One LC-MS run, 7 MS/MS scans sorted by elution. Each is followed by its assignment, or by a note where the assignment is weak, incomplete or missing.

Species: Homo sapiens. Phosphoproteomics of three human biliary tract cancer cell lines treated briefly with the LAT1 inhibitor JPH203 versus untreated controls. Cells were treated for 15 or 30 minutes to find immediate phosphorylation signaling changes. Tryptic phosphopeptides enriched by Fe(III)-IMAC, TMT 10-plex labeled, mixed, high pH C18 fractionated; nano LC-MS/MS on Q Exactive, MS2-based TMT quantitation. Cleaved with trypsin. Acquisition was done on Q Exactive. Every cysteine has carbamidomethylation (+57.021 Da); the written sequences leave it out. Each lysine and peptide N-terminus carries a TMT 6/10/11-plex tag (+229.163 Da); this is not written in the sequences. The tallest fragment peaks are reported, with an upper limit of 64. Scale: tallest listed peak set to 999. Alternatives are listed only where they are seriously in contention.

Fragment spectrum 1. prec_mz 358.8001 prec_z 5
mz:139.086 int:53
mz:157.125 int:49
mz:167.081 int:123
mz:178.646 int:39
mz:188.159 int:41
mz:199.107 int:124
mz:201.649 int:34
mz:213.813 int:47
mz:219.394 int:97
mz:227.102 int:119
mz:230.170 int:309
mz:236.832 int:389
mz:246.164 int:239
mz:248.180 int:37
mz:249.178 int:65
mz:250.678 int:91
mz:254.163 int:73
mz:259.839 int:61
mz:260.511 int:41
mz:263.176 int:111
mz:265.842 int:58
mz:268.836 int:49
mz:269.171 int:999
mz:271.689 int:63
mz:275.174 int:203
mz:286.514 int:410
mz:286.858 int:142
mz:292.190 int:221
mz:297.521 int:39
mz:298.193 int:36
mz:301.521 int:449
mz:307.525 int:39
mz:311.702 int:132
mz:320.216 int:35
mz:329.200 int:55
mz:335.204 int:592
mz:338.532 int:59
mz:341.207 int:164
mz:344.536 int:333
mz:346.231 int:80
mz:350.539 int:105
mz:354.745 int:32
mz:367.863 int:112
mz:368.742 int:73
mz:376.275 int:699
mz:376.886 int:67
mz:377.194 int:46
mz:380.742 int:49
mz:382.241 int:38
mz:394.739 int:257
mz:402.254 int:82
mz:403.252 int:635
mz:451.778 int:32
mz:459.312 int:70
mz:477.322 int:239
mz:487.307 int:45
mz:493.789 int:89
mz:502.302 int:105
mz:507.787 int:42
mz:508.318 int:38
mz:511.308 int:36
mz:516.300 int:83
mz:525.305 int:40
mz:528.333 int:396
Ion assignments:
- 376.275: y1 +K
- 477.322: y2 +T
- 271.689: b2^2 +RR
- 320.216: b3^2 +P
- 213.813: b3^3
- 368.742: b4^2 +P
- 246.164: b4^3
- 377.194: b7^3 +S(+79.97)PE
- 459.312: y2-H2O
- 263.176: b2-NH3^2
- 311.702: b3-NH3^2
- 403.252: b5-H3PO4^2
- 451.778: b6-H3PO4^2
- 516.300: b7-H3PO4^2
- 230.170: whole tag
Matches:
1. RRPPS(+79.97)PEPSTK 0.95
PTMs: phosphorylation on S5
Measured neutral mass: 1788.964 Da

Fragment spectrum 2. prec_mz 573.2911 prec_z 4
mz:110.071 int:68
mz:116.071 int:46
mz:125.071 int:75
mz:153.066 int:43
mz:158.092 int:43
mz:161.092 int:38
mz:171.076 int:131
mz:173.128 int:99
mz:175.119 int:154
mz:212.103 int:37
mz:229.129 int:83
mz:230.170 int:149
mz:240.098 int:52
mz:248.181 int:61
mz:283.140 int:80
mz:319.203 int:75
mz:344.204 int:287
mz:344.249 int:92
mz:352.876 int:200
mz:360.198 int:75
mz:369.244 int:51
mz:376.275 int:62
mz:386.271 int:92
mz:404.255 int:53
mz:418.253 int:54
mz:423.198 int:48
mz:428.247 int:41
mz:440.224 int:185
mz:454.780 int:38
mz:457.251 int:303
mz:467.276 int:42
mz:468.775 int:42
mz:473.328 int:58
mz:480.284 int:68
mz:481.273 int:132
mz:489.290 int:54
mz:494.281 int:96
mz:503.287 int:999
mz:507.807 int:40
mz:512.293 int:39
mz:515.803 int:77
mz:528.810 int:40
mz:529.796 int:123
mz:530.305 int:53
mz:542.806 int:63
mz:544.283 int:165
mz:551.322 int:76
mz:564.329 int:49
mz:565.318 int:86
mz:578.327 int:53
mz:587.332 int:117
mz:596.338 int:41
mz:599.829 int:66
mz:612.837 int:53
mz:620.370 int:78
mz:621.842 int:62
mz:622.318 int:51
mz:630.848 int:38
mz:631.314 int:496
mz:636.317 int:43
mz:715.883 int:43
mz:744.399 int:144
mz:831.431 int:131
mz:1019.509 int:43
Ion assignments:
- 175.119: y1 +R
- 360.198: y3 +GQ
- 457.251: y4 +P
- 229.129: y4^2
- 544.283: y5 +S
- 631.314: y6 +S
- 744.399: y7 +L
- 831.431: y8 +S
- 1019.509: y10 +ST
- 386.271: b1 +R
- 319.203: b4^2 +PPG
- 418.253: b6^2 +PT
- 468.775: b7^2 +T
- 636.317: b10^2 +S(+79.97)PA
- 158.092: y1-NH3
- 440.224: y4-NH3
- 620.370: b4-NH3
- 503.287: b8-H3PO4^2
- 587.332: b10-H3PO4^2
- 630.848: b11-H3PO4^2
- 283.140: internal-PGQ
- 230.170: whole tag
Matches:
1. RPPGPTTS(+79.97)PASTSLSSPGQR 0.95
PTMs: phosphorylation on S8
Measured neutral mass: 2289.135 Da

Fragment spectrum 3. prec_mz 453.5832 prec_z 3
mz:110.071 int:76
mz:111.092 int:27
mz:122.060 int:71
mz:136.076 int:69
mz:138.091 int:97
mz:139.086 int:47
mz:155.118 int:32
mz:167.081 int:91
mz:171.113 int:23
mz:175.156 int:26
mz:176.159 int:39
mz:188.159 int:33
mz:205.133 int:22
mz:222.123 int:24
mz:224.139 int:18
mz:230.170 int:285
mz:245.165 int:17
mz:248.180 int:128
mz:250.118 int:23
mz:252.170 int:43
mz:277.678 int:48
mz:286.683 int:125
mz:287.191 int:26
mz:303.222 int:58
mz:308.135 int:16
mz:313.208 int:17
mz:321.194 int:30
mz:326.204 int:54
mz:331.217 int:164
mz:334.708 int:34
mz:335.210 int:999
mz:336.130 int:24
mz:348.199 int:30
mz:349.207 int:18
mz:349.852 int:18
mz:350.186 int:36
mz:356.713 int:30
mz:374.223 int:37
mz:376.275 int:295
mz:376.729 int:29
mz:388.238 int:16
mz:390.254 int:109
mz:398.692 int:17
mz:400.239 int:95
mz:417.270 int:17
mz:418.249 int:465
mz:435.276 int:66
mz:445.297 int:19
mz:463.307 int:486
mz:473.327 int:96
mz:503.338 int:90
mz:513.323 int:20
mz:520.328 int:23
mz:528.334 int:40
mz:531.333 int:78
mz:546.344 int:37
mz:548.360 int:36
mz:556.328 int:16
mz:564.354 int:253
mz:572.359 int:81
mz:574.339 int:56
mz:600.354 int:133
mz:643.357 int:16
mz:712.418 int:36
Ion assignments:
- 376.275: y1 +K
- 463.307: y2 +S
- 564.354: y3 +T
- 331.217: b1 +T
- 418.249: b2 +S
- 531.333: b3 +L
- 445.297: y2-H2O
- 546.344: y3-H2O
- 400.239: b2-H2O
- 513.323: b3-H2O
- 600.354: b4-H3PO4
- 303.222: a1
- 390.254: a2
- 503.338: a3
- 230.170: whole tag
Matches:
1. TSLS(+79.97)PTSK 0.99
PTMs: phosphorylation on S4
Measured neutral mass: 1357.728 Da

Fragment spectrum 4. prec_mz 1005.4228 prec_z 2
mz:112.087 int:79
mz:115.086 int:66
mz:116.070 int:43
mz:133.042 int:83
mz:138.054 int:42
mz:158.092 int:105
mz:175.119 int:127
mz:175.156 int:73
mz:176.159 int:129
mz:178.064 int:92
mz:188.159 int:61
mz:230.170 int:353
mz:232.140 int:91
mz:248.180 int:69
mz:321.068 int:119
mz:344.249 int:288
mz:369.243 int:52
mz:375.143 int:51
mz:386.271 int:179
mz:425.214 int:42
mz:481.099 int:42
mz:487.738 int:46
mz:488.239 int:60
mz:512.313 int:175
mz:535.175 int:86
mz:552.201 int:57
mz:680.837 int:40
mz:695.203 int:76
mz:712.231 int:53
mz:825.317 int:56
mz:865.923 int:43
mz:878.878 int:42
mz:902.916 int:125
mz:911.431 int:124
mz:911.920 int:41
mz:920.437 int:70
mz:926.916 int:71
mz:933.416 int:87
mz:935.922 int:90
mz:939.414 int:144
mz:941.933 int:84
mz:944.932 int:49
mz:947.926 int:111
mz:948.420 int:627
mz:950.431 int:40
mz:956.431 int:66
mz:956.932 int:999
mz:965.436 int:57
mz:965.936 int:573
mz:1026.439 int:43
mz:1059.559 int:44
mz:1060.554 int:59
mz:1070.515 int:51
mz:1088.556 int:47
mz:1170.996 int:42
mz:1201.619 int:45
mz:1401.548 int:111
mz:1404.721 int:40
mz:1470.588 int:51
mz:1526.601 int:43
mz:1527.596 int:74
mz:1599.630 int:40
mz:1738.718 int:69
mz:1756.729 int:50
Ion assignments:
- 175.119: y1 +R
- 232.140: y2 +G
- 552.201: y4 +CC
- 712.231: y5 +C
- 825.317: y6 +L
- 386.271: b1 +R
- 158.092: y1-NH3
- 375.143: y3-NH3
- 535.175: y4-NH3
- 695.203: y5-NH3
- 1526.601: y14-H3PO4
- 512.313: b3-H3PO4
- 487.738: b8-H3PO4^2
- 680.837: b11-H3PO4^2
- 956.431: precursor-H3PO4^2
- 112.087: imm(R-NH3)
- 133.042: imm(C(cam))
- 230.170: whole tag
- 1527.596: y14-H3PO4 M+1
Matches:
1. RGS(+79.97)GSACSLLCCCGR 0.50
2. RGSGSACS(+79.97)LLCCCGR 0.25
3. RGSGS(+79.97)ACSLLCCCGR 0.20
Measured neutral mass: 2008.831 Da

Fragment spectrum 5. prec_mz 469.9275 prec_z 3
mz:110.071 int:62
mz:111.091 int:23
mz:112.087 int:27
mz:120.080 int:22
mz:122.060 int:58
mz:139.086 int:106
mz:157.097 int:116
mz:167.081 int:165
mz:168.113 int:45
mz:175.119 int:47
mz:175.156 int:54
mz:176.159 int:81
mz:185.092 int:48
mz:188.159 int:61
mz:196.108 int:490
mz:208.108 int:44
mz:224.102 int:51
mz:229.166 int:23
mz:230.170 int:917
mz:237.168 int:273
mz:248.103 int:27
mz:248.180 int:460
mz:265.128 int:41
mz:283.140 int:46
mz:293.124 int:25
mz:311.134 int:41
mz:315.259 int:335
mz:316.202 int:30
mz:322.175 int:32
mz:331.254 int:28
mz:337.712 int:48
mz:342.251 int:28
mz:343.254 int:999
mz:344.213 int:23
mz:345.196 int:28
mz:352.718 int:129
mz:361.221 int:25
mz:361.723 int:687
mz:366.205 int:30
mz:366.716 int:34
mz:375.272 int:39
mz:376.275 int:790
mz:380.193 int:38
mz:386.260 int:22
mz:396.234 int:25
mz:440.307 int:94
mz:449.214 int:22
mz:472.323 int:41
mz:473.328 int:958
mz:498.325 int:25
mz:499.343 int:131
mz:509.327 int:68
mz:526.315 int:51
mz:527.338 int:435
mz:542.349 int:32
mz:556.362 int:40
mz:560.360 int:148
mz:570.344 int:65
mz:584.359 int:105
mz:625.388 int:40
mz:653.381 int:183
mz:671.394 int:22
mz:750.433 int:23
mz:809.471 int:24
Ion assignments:
- 376.275: y1 +K
- 473.328: y2 +P
- 237.168: y2^2
- 560.360: y3 +S
- 343.254: b1 +L
- 440.307: b2 +P
- 527.338: b3 +S
- 584.359: b4 +G
- 542.349: y3-H2O
- 509.327: b3-H2O
- 653.381: b5-H3PO4
- 750.433: b6-H3PO4
- 315.259: a1
- 499.343: a3
- 556.362: a4
- 157.097: internal-PS-CO
- 167.081: internal-PS-H2O
- 185.092: internal-PS
- 230.170: whole tag
Matches:
1. LPSGS(+79.97)PSPK 0.95
PTMs: phosphorylation on S5
Measured neutral mass: 1406.761 Da

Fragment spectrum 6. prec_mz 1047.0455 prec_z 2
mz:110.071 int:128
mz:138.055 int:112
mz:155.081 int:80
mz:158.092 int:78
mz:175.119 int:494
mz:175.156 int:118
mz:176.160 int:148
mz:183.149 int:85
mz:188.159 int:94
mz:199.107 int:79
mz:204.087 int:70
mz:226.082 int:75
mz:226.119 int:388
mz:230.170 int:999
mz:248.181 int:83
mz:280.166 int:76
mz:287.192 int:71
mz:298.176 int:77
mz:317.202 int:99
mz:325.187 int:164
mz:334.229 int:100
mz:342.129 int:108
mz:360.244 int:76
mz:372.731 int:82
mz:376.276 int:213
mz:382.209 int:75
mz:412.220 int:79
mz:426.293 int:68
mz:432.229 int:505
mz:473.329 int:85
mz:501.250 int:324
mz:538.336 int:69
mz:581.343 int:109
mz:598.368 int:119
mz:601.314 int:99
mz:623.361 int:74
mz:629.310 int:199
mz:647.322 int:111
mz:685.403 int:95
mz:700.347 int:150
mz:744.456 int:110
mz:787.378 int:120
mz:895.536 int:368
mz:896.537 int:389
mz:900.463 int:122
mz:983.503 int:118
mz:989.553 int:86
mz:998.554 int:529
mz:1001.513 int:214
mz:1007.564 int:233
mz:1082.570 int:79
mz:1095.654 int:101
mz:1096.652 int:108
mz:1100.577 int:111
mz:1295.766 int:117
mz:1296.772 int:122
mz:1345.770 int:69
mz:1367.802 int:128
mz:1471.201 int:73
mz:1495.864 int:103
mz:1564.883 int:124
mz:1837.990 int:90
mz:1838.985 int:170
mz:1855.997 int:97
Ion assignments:
- 175.119: y1 +R
- 598.368: y5
- 685.403: y6 +S
- 895.536: y8 +PL
- 1095.654: y10 +TV
- 1295.766: y12 +SL
- 317.202: b1 +S
- 432.229: b2 +D
- 158.092: y1-NH3
- 581.343: y5-NH3
- 501.250: b3-H3PO4
- 629.310: b4-H3PO4
- 700.347: b5-H3PO4
- 787.378: b6-H3PO4
- 900.463: b7-H3PO4
- 1001.513: b8-H3PO4
- 1100.577: b9-H3PO4
- 280.166: internal-TVP-H2O
- 298.176: internal-TVP
- 325.187: internal-PQV
- 412.220: internal-SPQV
- 230.170: whole tag
- 896.537: y8 M+1
- 1096.652: y10 M+1
- 1296.772: y12 M+1
Matches:
1. SDS(+79.97)QASLTVPLSPQVVR 0.99
PTMs: phosphorylation on S3
Measured neutral mass: 2092.076 Da

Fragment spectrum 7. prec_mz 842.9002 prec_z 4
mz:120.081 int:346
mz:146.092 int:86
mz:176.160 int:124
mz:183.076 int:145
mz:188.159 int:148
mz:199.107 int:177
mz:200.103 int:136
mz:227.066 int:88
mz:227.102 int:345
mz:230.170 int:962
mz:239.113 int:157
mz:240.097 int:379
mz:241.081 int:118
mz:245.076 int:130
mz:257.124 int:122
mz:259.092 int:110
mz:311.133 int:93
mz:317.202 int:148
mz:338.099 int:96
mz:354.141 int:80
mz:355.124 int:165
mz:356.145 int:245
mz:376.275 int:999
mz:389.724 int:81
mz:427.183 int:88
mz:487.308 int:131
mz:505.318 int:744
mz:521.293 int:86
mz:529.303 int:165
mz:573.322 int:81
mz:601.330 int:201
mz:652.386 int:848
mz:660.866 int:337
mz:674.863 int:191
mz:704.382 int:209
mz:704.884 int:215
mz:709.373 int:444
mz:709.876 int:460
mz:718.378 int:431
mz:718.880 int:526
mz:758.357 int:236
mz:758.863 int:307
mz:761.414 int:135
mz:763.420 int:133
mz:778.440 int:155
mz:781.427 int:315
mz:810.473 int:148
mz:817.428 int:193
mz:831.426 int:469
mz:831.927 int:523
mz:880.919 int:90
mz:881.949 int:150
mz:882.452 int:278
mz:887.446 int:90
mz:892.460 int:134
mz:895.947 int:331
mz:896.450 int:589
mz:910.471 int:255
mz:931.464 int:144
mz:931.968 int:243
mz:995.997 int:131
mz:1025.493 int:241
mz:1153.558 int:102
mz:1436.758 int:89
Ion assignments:
- 376.275: y1 +K
- 505.318: y2 +E
- 652.386: y3 +F
- 781.427: y4 +E
- 910.471: y5 +E
- 1025.493: y6 +D
- 1153.558: y7 +Q
- 317.202: b1 +S
- 521.293: b3 +FG
- 778.440: b5 +TR
- 389.724: b5^2
- 487.308: y2-H2O
- 763.420: y4-H2O
- 892.460: y5-H2O
- 761.414: b5-NH3
- 529.303: b8-H3PO4^2
- 601.330: b10-H3PO4^2
- 674.863: b11-H3PO4^2
- 718.378: b12-H3PO4^2
- 758.357: b12-H2O^2
- 831.426: b14-H3PO4^2
- 895.947: b15-H3PO4^2
- 931.464: b16-H3PO4^2
- 199.107: internal-PE-CO
- 200.103: internal-AQ
- 227.066: internal-DE-H2O
- 227.102: internal-PE
- 241.081: internal-EE-H2O
- 245.076: internal-DE
- 257.124: internal-QQ
- 259.092: internal-EE
- 356.145: internal-PEE
- 427.183: internal-PEEA
- 120.081: imm(F)
- 230.170: whole tag
- 718.880: b12-H3PO4^2 M+1
- 758.863: b12-H2O^2 M+1
- 831.927: b14-H3PO4^2 M+1
- 896.450: b15-H3PO4^2 M+1
- 931.968: b16-H3PO4^2 M+1
Matches:
1. SFGTRPLS(+79.97)SGFSPEEAQQQDEEFEK 0.90
2. SFGTRPLSS(+79.97)GFSPEEAQQQDEEFEK 0.10
PTMs: phosphorylation on S8
Measured neutral mass: 3367.572 Da